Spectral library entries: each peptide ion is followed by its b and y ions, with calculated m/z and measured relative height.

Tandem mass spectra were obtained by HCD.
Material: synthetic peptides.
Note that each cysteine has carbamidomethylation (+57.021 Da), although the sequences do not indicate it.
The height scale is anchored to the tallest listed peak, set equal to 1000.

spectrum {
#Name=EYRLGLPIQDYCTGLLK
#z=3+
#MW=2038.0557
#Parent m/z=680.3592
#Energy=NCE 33
1210.614 <37> <y(10)>
1185.626 <64> <b(10)>
1097.530 <204> <y(9)>
1070.599 <33> <b(9)>
969.471 <292> <y(8)>
942.541 <266> <b(8)>
854.444 <178> <y(7)>
829.457 <47> <b(7)>
805.388 <91> <b(13)^2+>
732.404 <1000> <b(6)>
691.381 <192> <y(6)>
654.337 <53> <y(11)^2+>
619.320 <135> <b(5)>
593.317 <49> <b(10)^2+>
531.350 <166> <y(5)>
449.214 <47> <b(3)>
430.302 <108> <y(4)>
415.232 <344> <b(7)^2+>
373.281 <37> <y(3)>
366.706 <35> <b(6)^2+>
260.197 <162> <y(2)>
147.113 <163> <y(1)>
}

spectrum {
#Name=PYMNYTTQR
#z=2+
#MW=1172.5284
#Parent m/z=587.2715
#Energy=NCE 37
1076.483 <590> <y(8)>
913.420 <1000> <y(7)>
782.379 <558> <y(6)>
668.336 <266> <y(5)>
506.207 <27> <b(4)>
505.273 <222> <y(4)>
404.225 <91> <y(3)>
392.164 <38> <b(3)>
303.178 <52> <y(2)>
261.123 <471> <b(2)>
175.119 <177> <y(1)>
}

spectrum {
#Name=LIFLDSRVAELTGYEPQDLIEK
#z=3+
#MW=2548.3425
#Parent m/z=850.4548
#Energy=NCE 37
1415.789 <176> <b(13)>
1358.768 <66> <b(12)>
1292.637 <111> <y(11)>
1257.720 <113> <b(11)>
1191.589 <166> <y(10)>
1162.094 <43> <y(20)^2+>
1144.636 <750> <b(10)>
1134.568 <73> <y(9)>
1088.560 <108> <y(19)^2+>
1015.594 <142> <b(9)>
974.505 <66> <y(17)^2+>
971.504 <100> <y(8)>
845.488 <111> <b(7)>
842.462 <1000> <y(7)>
745.409 <90> <y(6)>
617.350 <236> <y(5)>
572.822 <56> <b(10)^2+>
502.324 <290> <y(4)>
421.735 <213> <y(7)^2+>
389.239 <229> <y(3)>
374.244 <198> <b(3)>
276.155 <290> <y(2)>
227.175 <719> <b(2)>
147.113 <232> <y(1)>
}

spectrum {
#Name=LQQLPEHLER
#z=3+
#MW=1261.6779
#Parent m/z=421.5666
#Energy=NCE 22
893.484 <38> <y(7)>
780.400 <803> <y(6)>
683.347 <49> <y(5)>
575.304 <291> <y(9)^2+>
554.305 <117> <y(4)>
511.275 <932> <y(8)^2+>
483.293 <46> <b(4)>
447.246 <490> <y(7)^2+>
423.727 <9> <b(7)^2+>
417.246 <118> <y(3)>
390.704 <1000> <y(6)^2+>
370.208 <153> <b(3)>
342.177 <14> <y(5)^2+>
304.162 <53> <y(2)>
277.656 <93> <y(4)^2+>
242.150 <963> <b(2)>
175.119 <56> <y(1)>
}

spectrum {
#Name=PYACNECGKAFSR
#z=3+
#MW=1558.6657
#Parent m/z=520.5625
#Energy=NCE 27
1068.489 <30> <y(9)>
954.446 <10> <y(8)>
825.404 <52> <y(7)>
735.277 <11> <b(6)>
731.814 <635> <y(12)^2+>
665.373 <59> <y(6)>
650.282 <1000> <y(11)^2+>
614.763 <231> <y(10)^2+>
608.352 <12> <y(5)>
606.234 <14> <b(5)>
534.748 <69> <y(9)^2+>
492.191 <30> <b(4)>
480.257 <131> <y(4)>
413.205 <58> <y(7)^2+>
409.219 <48> <y(3)>
333.190 <11> <y(6)^2+>
332.160 <53> <b(3)>
262.151 <12> <y(2)>
261.123 <177> <b(2)>
175.119 <36> <y(1)>
}

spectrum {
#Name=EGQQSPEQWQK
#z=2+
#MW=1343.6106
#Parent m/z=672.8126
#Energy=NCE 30
1070.454 <8> <b(9)>
1030.495 <165> <y(8)>
902.437 <638> <y(7)>
815.405 <1000> <y(6)>
756.316 <37> <b(7)>
718.352 <53> <y(5)>
589.309 <118> <y(4)>
579.781 <17> <y(9)^2+>
530.221 <53> <b(5)>
515.751 <8> <y(8)^2+>
461.251 <186> <y(3)>
451.722 <18> <y(7)^2+>
443.188 <67> <b(4)>
408.206 <66> <y(6)^2+>
315.130 <110> <b(3)>
275.171 <98> <y(2)>
187.071 <7> <b(2)>
147.113 <141> <y(1)>
}

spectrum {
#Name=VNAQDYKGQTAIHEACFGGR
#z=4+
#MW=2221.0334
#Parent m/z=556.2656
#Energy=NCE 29
1809.834 <23> <y(16)>
1046.484 <35> <y(9)>
933.400 <231> <y(8)>
905.420 <228> <y(16)^2+>
847.907 <135> <y(15)^2+>
796.341 <307> <y(7)>
766.375 <173> <y(14)^2+>
713.857 <38> <b(13)^2+>
708.329 <797> <y(19)^3+>
702.328 <514> <y(13)^2+>
673.817 <52> <y(12)^2+>
670.315 <1000> <y(18)^3+>
667.298 <295> <y(6)>
664.307 <70> <b(18)^3+>
646.636 <188> <y(17)^3+>
609.788 <98> <y(11)^2+>
603.949 <325> <y(16)^3+>
596.261 <109> <y(5)>
565.607 <235> <y(15)^3+>
528.241 <119> <b(5)>
523.745 <74> <y(9)^2+>
519.255 <26> <b(14)^3+>
511.253 <88> <y(14)^3+>
467.203 <334> <y(8)^2+>
436.230 <86> <y(4)>
289.162 <57> <y(3)>
285.156 <151> <b(3)>
214.119 <363> <b(2)>
175.119 <28> <y(1)>
}

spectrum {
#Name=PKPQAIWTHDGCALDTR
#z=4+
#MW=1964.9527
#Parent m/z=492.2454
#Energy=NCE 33
1145.500 <22> <y(10)>
1044.453 <37> <y(9)>
907.394 <169> <y(8)>
792.367 <151> <y(7)>
758.354 <33> <y(13)^2+>
735.345 <21> <y(6)>
731.848 <66> <b(13)^2+>
722.836 <37> <y(12)^2+>
696.330 <99> <b(12)^2+>
666.294 <151> <y(11)^2+>
635.388 <30> <b(6)>
616.315 <39> <b(11)^2+>
575.315 <98> <y(5)>
573.254 <103> <y(10)^2+>
522.730 <161> <y(9)^2+>
522.303 <91> <b(5)>
504.278 <172> <y(4)>
464.556 <21> <b(12)^3+>
451.266 <29> <b(4)>
391.194 <375> <y(3)>
318.197 <16> <b(6)^2+>
276.167 <1000> <y(2)>
261.655 <23> <b(5)^2+>
252.642 <20> <y(4)^2+>
226.155 <169> <b(2)>
175.119 <151> <y(1)>
}

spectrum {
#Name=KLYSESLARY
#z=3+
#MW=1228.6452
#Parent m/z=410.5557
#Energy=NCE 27
825.410 <5> <y(7)>
738.378 <8> <y(6)>
708.356 <156> <b(6)>
621.324 <143> <b(5)>
609.336 <354> <y(5)>
524.793 <6> <b(9)^2+>
522.303 <356> <y(4)>
492.282 <109> <b(4)>
409.219 <1000> <y(3)>
405.250 <73> <b(3)>
354.682 <7> <b(6)^2+>
338.182 <96> <y(2)>
311.166 <6> <b(5)^2+>
305.171 <15> <y(5)^2+>
261.655 <50> <y(4)^2+>
242.186 <23> <b(2)>
205.113 <6> <y(3)^2+>
182.081 <61> <y(1)>
}